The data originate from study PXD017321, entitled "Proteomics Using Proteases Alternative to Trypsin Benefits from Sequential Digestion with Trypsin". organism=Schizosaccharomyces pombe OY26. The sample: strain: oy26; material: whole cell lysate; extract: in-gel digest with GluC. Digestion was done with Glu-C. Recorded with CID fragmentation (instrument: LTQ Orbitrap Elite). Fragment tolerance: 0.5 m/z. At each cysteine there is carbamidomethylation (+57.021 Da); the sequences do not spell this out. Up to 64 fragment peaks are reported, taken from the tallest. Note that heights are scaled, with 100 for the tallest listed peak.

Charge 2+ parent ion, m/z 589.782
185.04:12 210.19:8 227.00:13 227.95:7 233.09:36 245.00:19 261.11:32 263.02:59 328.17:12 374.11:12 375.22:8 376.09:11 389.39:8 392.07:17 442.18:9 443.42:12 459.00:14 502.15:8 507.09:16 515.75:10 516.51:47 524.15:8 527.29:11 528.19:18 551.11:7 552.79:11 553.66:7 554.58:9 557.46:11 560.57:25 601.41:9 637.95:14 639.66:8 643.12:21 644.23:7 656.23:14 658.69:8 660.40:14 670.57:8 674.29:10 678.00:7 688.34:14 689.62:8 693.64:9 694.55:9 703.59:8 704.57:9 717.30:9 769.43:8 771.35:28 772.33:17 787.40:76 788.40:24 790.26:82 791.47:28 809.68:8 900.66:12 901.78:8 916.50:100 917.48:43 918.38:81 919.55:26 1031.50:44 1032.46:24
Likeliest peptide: FLKPDSVEDE
Confidence: confident, 99%
Modifications: none
Molecular formula: C52H79N11O20
Theoretical neutral mass: 1177.5503 Da
Cleavages seen: 7 of 9
Protein's organism: Schizosaccharomyces pombe
Measured neutral mass: 1177.549 Da
Stretches of unproven order: P4-D5, D9-E10
Identified fragments: a2+ = 233.09, y2-H2O+ = 245.00, b2+ = 261.11, y2+ = 263.02, y3-H2O+ = 374.11, b3+ = 389.39, y3+ = 392.07, y9++ or b9++ = 516.51, b5+ = 601.41, b6+ = 688.34, b7-H2O+ = 769.43, b7+ = 787.40, b7+ iso1 = 788.40, y7+ = 790.26, b8+ = 916.50, b8+ iso1 = 917.48, y8+ = 918.38, y8+ iso1 = 919.55, y9+ = 1031.50, y9+ iso1 = 1032.46